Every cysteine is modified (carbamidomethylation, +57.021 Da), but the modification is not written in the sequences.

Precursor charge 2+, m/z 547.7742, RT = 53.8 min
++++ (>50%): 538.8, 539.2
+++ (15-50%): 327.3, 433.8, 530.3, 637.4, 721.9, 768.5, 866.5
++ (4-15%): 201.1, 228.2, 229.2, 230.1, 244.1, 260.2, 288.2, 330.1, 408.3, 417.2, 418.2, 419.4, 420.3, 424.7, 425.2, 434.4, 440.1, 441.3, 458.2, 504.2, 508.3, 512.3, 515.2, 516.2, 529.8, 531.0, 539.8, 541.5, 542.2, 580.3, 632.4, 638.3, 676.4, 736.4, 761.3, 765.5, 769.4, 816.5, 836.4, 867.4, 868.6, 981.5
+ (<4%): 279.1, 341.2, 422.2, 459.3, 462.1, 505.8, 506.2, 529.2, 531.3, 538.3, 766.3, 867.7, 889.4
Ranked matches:
#1 IDTQGYELR | 0.99
Modified residues: none | Formula: C47H75N13O17 | Mass error: -6.0 ppm | Matched intensity: 41% | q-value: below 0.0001 | Protein match: Methyltransferase FkbM domain-containing protein (AB1Y20_009421, A0AB34K5M9)
Fragment ions:
m/z 288.2: y2 +LR
m/z 417.2: y3 +E
m/z 580.3: y4 +Y
m/z 637.4: y5 +G
m/z 765.5: y6 +Q
m/z 866.5: y7 +T
m/z 433.8: y7++
m/z 981.5: y8 +D
m/z 229.2: b2 +ID
m/z 330.1: b3 +T
m/z 458.2: b4 +Q
m/z 515.2: b5 +G
m/z 201.1: a2
m/z 538.8: p-H2O++
m/z 418.2: y3 iso1
m/z 459.3: b4 iso1
m/z 638.3: y5 iso1
m/z 766.3: y6 iso1
m/z 867.4: y7 iso1

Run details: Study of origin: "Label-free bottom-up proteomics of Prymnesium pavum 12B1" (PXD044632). Organism: Prymnesium parvum. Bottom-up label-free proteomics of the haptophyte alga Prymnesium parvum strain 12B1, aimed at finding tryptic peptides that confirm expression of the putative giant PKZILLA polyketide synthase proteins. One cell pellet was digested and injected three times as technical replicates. Recorded for this sample: strain: 12B1; material: lyophilized cell pellet; extract: tryptic peptides (urea/SDS lysate). Digested with trypsin. Fragmentation: CID; instrument: Orbitrap Fusion. MS2 resolution: low (0.5 m/z tolerance).